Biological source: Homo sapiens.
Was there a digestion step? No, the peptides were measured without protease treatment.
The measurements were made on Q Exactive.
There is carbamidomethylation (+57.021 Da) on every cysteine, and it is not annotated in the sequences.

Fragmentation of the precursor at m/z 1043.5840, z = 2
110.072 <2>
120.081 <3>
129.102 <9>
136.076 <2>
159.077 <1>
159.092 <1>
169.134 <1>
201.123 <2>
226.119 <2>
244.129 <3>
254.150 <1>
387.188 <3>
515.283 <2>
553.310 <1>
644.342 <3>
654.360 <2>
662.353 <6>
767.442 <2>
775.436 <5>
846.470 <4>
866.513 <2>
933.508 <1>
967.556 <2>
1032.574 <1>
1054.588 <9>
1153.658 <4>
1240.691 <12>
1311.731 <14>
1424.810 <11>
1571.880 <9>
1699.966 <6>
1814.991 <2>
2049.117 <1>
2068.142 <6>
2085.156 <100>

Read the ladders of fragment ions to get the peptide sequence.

The 2+ precursor ion, m/z 1043.5840, has neutral mass 2085.153 Da.

The y series goes from the C-terminus, and its starting value is water plus a proton (19.018):
y(n) 553.310: +534.292 = residues left unassigned
y(n) 654.360: +101.050 = T
y(n) 767.442: +113.082 = L/I
y(n) 866.513: +99.071 = V
y(n) 967.556: +101.043 = T
y(n) 1054.588: +87.032 = S
y(n) 1153.658: +99.070 = V
y(n) 1240.691: +87.033 = S
y(n) 1311.731: +71.040 = A
y(n) 1424.810: +113.079 = L/I
y(n) 1571.880: +147.070 = F
y(n) 1699.966: +128.086 = K
y(n) 1814.991: +115.025 = D
From the last y ion to the whole peptide (MH+): 271.17 = residues left unassigned

b-ion ladder, read starting at the N-terminus, from a single proton (1.007):
b2 159.077: +158.070 = possibly A + S, or G + T (order not shown)
b4 387.188: +228.111 = possibly D + L/I, or E + V, or M + P (order not shown)
b5 515.283: +128.095 = K
b6 662.353: +147.070 = F
b7 775.436: +113.083 = L/I
b8 846.470: +71.034 = A
b9 933.508: +87.038 = S
b10 1032.574: +99.066 = V

Between the cleavages of b 159.077 and y 1814.991, by the precursor mass: 113.10 = L/I

Together the steps give [158.070]LDKFLASVSTVLT[534.292], with each open stretch written as its mass. L stands for leucine or isoleucine, which have the same mass.

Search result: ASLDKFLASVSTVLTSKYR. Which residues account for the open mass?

158.070 Da is AS, whose residues add up to 158.069.
534.292 Da is SKYR, whose residues add up to 534.291.
Peptide mass: 2085.147 Da (calculated).

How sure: 99%
Assignments: 1311.731: y12, 1240.691: y11, 1424.810: y13, 1054.588: y9, 1571.880: y14, 1699.966: y15, 662.353: b6, 775.436: b7, 1153.658: y10, 846.470: b8, 387.188: b4, 644.342: b6-H2O, 120.081: imm F, 244.129: DK internal, 767.442: y6, 136.076: imm Y, 967.556: y8, 515.283: b5, 1814.991: y16, 654.360: y5, 866.513: y7, 201.123: SL internal, 254.150: b3-H2O, 553.310: y4, 159.077: b2, 933.508: b9, 1032.574: b10